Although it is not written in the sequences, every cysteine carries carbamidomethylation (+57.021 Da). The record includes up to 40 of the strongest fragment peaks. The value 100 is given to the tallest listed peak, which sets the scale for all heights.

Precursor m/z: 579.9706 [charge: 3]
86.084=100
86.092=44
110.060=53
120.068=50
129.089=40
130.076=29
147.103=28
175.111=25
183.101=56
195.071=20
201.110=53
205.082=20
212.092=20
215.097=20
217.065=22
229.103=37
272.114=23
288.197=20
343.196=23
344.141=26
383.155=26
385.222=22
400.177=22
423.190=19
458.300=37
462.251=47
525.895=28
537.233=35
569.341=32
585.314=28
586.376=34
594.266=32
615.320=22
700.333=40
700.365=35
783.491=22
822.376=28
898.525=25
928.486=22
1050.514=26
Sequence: LDDIGHNGLDLISEVK (low)
Neutral mass: 1736.890 Da
Marked peaks: 344.141 b3+; 462.251 y4+; 822.376 b8+; 898.525 y8-H2O+

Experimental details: Species of origin: Bacillus subtilis. Experimental condition: extract: phosphopeptide enrichment. Digest: trypsin. Data acquired on TripleTOF 5600.